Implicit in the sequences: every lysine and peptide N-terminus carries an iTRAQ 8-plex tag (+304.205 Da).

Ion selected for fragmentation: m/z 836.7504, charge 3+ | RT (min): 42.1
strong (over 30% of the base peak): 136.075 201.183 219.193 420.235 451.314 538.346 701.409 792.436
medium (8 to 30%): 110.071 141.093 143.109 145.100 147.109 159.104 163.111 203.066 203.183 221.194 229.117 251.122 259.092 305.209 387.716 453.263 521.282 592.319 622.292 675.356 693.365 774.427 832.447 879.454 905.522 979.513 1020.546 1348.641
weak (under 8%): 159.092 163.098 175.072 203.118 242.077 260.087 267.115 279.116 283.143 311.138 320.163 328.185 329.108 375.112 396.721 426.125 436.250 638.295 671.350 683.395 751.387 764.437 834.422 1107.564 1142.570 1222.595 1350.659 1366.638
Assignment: N(+0.98)TATVLDSDGSYFMYSK
Certainty: 99%
Modifications: deamidation on N1; Chemical formula: C97[13C]14H170N24[15N]2O37S; Monoisotopic mass: 2507.2351 Da; Mass error: -2.3 ppm; Cleavages seen: 15 of 16; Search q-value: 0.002; Residues the ladder does not order: G10-S11
Peak assignments: 136.075 = immonium Y | 203.066 = internal DS | 229.117 = internal LD | 242.077 = internal SDG-H2O | 260.087 = internal SDG | 283.143 = internal YF-CO | 305.209 = tag ion | 311.138 = internal YF | 328.185 = internal VLD | 375.112 = internal DSDG | 420.235 = b1 | 451.314 = y1 | 521.282 = b2 | 538.346 = y2 | 592.319 = b3 | 675.356 = b4-H2O | 683.395 = y3-H2O | 693.365 = b4 | 701.409 = y3 | 764.437 = a5 | 774.427 = b5-H2O | 792.436 = b5 | 832.447 = y4 | 905.522 = b6 | 979.513 = y5 | 1020.546 = b7 | 1107.564 = b8 | 1142.570 = y6 | 1222.595 = b9 | 1348.641 = b11-H2O | 1366.638 = b11

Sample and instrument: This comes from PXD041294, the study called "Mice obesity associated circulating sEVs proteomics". Sample conditions: organism: Mus musculus; strain: C57BL/6; material: circulating small extracellular vesicles from blood; extract: ultracentrifugation-purified small extracellular vesicles, tryptic peptides; diet: control diet and high fat diet samples mixed (iTRAQ). Proteolysis was carried out with trypsin. Which instrument? Q Exactive.